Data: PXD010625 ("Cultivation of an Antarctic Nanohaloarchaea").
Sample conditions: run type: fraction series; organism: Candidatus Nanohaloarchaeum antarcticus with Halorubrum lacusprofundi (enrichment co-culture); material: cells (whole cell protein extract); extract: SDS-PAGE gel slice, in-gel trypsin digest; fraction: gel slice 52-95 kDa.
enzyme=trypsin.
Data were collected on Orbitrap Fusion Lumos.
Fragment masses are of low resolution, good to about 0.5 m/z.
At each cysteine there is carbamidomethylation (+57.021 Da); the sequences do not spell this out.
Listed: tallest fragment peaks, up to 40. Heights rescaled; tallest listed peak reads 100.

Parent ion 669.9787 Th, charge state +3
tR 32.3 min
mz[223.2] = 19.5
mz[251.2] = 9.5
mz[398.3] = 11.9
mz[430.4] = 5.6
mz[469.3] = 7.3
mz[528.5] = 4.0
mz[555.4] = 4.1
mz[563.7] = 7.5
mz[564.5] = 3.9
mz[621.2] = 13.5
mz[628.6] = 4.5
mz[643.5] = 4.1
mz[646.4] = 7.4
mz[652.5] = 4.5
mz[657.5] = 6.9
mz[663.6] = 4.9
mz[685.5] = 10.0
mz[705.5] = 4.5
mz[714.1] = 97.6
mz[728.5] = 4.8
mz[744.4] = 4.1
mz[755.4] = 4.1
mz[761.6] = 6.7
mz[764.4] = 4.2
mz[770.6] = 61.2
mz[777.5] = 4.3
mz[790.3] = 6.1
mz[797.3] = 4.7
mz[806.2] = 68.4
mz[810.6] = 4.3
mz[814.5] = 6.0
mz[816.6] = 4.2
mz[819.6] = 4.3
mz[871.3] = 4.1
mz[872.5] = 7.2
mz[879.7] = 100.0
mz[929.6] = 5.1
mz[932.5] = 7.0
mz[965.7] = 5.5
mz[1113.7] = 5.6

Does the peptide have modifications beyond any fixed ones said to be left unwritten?
Negative.

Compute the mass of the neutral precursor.
2006.914 Da; that is (m/z − 1.00728) times 3.

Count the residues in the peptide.
Length: 17 residues.

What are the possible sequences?
SYFAIGEYQGMDTDRVR (0.99)

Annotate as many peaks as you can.
m/z 223.2: a2
m/z 251.2: b2
m/z 398.3: b3
m/z 430.4: y3
m/z 469.3: b4
m/z 528.5: y4-17
m/z 621.2: y10^2
m/z 646.4: y5
m/z 685.5: y11^2
m/z 714.1: y12^2
m/z 770.6: y13^2
m/z 806.2: y14^2
m/z 879.7: y15^2
m/z 932.5: y8-17

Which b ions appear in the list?
b2, b3 and b4.

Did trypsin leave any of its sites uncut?
1 missed: after R15.